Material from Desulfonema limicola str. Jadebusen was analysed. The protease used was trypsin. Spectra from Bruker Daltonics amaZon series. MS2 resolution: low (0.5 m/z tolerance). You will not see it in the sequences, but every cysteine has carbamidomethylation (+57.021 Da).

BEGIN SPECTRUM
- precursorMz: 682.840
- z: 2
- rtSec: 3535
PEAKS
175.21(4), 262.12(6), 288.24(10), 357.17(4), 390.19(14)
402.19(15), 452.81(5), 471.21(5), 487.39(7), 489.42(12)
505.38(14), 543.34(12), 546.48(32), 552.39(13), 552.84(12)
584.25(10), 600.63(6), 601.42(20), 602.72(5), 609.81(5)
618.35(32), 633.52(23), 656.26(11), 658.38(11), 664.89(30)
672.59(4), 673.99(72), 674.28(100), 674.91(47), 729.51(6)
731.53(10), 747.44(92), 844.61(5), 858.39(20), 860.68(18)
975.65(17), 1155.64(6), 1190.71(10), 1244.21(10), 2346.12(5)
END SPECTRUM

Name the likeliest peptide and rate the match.
FNQDLGGSGSNLR (confidence 0.99)

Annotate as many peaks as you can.
175.21 y1, 262.12 b2, 288.24 y2, 390.19 b3, 402.19 y3, 471.21 y4-18, 487.39 b4-18, 489.42 y4, 505.38 b4, 543.34 y11-18(2+), 546.48 y5, 552.39 y11(2+), 601.42 b5-17, 618.35 b5, 633.52 y6, 658.38 b6-17, 672.59 y7-18, 674.28 prec-18(2+), 729.51 y8-18, 747.44 y8, 858.39 b9-18, 860.68 y9, 975.65 y10, 1190.71 b12